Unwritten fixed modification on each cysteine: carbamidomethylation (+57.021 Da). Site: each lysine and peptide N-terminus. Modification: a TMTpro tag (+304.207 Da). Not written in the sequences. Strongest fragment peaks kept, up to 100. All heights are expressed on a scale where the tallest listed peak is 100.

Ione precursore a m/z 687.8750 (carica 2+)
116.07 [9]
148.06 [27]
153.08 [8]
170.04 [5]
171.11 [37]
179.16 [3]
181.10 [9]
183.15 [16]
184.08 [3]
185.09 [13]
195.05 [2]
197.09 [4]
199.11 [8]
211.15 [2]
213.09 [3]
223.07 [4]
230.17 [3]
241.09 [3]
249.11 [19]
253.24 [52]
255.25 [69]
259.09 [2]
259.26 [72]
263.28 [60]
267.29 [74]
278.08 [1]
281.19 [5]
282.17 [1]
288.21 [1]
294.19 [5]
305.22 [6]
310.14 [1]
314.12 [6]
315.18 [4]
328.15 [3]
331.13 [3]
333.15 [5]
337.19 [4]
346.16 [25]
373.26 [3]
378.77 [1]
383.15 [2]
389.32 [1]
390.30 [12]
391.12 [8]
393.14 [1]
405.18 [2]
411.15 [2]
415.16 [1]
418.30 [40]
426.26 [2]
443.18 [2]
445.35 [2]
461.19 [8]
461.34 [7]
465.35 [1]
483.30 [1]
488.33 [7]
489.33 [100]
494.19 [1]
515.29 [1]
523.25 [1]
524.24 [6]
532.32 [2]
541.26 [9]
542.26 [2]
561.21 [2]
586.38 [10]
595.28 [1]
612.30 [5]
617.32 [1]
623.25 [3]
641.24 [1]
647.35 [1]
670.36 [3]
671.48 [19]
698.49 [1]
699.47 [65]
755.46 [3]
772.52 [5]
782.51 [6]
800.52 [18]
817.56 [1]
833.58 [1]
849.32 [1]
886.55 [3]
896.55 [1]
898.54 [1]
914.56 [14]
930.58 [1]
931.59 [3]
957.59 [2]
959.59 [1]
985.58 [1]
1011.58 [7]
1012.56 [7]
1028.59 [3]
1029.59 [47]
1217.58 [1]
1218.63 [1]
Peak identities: {"y1": 148.06, "y2": 249.11, "y3": 346.16, "y4": 461.19, "b1": 418.30, "b2": 489.33, "b3": 586.38, "b4": 699.47, "b5": 800.52, "b6": 914.56, "b7": 1029.59, "y3-H2O": 328.15, "y4-H2O": 443.18, "b5-H2O": 782.51, "b6-H2O": 896.55, "b7-H2O": 1011.58, "b7-NH3": 1012.56, "a1": 390.30, "a2": 461.34, "a4": 671.48, "a5": 772.52, "internal-TND": 331.13, "internal-PITND": 541.26}
Possible sequences:
1. LAPITNDPTE - 0.99
Modified residues: only the fixed ones
Theoretical neutral mass: 1373.7363 Da
Share of listed intensity explained: 43%
Cleavages seen: 9 of 9
Precursor neutral mass: 1373.735 Da
Specificity: one end was not made by the enzyme
Order not shown by the fragments: none

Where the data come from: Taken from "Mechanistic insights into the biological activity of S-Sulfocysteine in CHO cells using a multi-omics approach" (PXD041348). This sample is of Cricetulus griseus origin. Experimental condition: run type: fraction series; strain: CHO-K1 GS; material: cells; extract: tryptic peptides, high pH reversed-phase fraction; fraction: fraction 1. Peptides were generated by digestion with trypsin. Spectra from timsTOF Pro.